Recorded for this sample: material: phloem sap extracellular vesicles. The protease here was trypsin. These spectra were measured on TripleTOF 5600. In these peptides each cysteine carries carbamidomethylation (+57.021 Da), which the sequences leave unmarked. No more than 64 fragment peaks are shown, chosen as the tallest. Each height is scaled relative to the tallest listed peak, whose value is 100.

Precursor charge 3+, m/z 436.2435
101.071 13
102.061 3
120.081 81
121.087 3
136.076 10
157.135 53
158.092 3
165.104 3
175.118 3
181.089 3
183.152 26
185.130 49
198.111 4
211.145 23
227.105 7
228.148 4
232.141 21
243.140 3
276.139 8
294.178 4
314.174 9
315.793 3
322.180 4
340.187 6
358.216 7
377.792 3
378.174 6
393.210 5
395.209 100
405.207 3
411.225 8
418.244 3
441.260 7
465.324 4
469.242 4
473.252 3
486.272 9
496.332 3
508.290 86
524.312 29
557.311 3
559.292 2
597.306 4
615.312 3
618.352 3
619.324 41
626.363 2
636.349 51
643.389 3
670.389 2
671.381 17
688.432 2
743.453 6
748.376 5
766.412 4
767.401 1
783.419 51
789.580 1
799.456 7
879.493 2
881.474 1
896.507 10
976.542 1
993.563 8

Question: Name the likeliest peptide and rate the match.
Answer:
1. ALEPIFQIYGR: 99%

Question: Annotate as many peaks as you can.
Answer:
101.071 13 imm(Q)
102.061 3 ?
120.081 81 imm(F)
121.087 3 ?
136.076 10 imm(Y)
157.135 53 a2
158.092 3 y1-NH3
165.104 3 ?
175.118 3 y1
181.089 3 ?
183.152 26 internal PI-CO
185.130 49 b2
198.111 4 y3^2+
211.145 23 internal PI
227.105 7 internal EP
228.148 4 ?
232.141 21 y2
243.140 3 ?
276.139 8 ?
294.178 4 ?
314.174 9 b3
315.793 3 ?
322.180 4 internal LEP-H2O
340.187 6 internal LEP
358.216 7 internal PIF
377.792 3 ?
378.174 6 y3-NH3
393.210 5 b4-H2O
395.209 100 y3
405.207 3 ?
411.225 8 b4
418.244 3 ?
441.260 7 ?
465.324 4 ?
469.242 4 ?
473.252 3 ?
486.272 9 internal PIFQ
496.332 3 ?
508.290 86 y4
524.312 29 b5
557.311 3 ?
559.292 2 ?
597.306 4 ?
615.312 3 ?
618.352 3 y10^2+
619.324 41 y5-NH3
626.363 2 ?
636.349 51 y5
643.389 3 a6
670.389 2 ?
671.381 17 b6
688.432 2 ?
743.453 6 ?
748.376 5 ?
766.412 4 ?
767.401 1 ?
783.419 51 y6
789.580 1 ?
799.456 7 b7
879.493 2 y7-NH3
881.474 1 ?
896.507 10 y7
976.542 1 y8-NH3
993.563 8 y8

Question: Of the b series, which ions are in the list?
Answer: b2, b3, b4, b5, b6 and b7.

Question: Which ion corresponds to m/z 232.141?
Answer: m/z 232.141 corresponds to y2, i.e. the last 2 residues (GR), charge 1+.